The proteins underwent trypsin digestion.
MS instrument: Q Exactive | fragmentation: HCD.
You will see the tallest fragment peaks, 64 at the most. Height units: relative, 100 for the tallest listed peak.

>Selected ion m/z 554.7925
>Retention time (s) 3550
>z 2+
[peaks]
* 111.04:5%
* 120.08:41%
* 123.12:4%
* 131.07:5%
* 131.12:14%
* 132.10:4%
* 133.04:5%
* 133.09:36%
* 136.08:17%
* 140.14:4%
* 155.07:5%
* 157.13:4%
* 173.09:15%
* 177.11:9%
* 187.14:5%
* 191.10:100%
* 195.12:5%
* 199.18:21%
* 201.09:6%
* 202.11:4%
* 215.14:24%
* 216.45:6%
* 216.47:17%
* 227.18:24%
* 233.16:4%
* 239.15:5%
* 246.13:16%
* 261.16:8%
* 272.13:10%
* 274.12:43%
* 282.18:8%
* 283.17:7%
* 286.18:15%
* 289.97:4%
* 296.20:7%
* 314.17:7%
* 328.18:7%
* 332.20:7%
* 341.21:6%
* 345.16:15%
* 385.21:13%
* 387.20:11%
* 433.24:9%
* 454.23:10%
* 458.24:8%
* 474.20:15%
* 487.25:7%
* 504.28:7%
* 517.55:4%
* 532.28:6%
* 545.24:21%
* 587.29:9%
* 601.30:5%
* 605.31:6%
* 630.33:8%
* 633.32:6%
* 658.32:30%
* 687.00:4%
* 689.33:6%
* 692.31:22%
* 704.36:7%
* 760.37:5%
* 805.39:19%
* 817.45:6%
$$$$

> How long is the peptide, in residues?
10 residues long.

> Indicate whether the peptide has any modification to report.
Yes, the peptide has carbamidomethylation on C2.

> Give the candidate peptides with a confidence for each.
IC(+57.02)LAEAFLTA
Est. probability: 99%

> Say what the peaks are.
m/z 120.08: F immonium
m/z 133.04: C(cam) immonium
m/z 173.09: y2-H2O
m/z 187.14: internal-LT-CO
m/z 191.10: y2
m/z 201.09: internal-AE
m/z 215.14: internal-LT
m/z 233.16: internal-FL-CO
m/z 246.13: a2
m/z 261.16: internal-FL
m/z 272.13: internal-AEA
m/z 274.12: b2
m/z 286.18: y3-H2O
m/z 314.17: internal-LAE
m/z 332.20: internal-AFL
m/z 345.16: internal-C(+57.02)LA
m/z 385.21: internal-LAEA
m/z 387.20: b3
m/z 433.24: y4-H2O
m/z 458.24: b4
m/z 474.20: internal-C(+57.02)LAE
m/z 504.28: y5-H2O
m/z 587.29: b5
m/z 630.33: a6
m/z 633.32: y6-H2O
m/z 658.32: b6
m/z 704.36: y7-H2O
m/z 805.39: b7
m/z 817.45: y8-H2O

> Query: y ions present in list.
y2.